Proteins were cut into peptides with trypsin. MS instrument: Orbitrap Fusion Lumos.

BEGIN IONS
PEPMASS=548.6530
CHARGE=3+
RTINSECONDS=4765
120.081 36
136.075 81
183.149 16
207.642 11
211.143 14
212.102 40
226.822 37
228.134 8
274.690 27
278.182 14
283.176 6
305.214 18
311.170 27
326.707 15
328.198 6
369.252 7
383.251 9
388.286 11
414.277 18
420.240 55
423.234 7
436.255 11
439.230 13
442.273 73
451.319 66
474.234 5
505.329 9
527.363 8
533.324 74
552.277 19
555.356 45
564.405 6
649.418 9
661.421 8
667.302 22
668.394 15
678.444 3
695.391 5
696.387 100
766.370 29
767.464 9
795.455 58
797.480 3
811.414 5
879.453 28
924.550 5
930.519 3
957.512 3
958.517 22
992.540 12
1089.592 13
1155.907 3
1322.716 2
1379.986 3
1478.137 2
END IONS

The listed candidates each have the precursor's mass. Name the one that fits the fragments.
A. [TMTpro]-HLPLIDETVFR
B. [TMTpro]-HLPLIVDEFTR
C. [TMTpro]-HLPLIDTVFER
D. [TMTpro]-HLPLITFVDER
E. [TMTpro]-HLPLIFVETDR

B. Totals of matched b and y ions: 9 for A, 12 for B, 9 for C, 9 for D and 9 for E.

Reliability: 0.99
Fragment matches:
120.081	immonium F
278.182	b2(2+)
305.214	whole tag
326.707	b3(2+)
383.251	b4(2+)
414.277	a1
423.234	y3
442.273	b1
527.363	a2
552.277	y4
555.356	b2
667.302	y5
766.370	y6
879.453	y7
992.540	y8
1089.592	y9
Another precursor seems to contribute: [TMTpro]-DIYVYPNVQFTPK[TMTpro], charge 4, m/z 548.81; its peaks: y1 451.319, b2 533.324, y3 649.418, b3 696.387, b4 795.455, y5 924.550, b5 958.517